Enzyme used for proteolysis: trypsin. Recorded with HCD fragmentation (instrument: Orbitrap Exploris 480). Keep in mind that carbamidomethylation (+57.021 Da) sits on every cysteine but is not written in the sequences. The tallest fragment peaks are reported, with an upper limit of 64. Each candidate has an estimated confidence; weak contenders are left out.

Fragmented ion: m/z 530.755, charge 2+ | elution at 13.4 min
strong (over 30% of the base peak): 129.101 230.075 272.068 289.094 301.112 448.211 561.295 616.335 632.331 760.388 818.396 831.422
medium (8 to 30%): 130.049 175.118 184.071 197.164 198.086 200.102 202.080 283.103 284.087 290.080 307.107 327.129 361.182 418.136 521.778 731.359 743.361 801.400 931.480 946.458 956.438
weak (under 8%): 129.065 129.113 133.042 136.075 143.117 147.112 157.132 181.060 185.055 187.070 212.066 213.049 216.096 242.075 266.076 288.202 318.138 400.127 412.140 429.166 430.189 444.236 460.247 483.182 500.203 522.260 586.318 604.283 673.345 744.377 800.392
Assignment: NDAQALSGQ[Deamidated]R, very high, 98%
Formula: C41H69N15O18
Intensity explained: 50%
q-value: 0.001
Neutral mass: 1059.495 Da
Order not shown by the fragments: G8-Q9
Peak assignments: {"imm. R": 129.113, "y_1": 175.118, "internal-DA": 187.070, "internal-AQ": 200.102, "a_2": 202.080, "b_2-H2O": 212.066, "b_2-NH3": 213.049, "b_2": 230.075, "b_3-H2O": 283.103, "b_3-NH3": 284.087, "b_3": 301.112, "y_3": 361.182, "b_4-NH3": 412.140, "b_4": 429.166, "y_4": 448.211, "b_5-NH3": 483.182, "b_5": 500.203, "y_5": 561.295, "y_6": 632.331, "y_7-NH3": 743.361, "y_7": 760.388, "y_8": 831.422, "y_9": 946.458}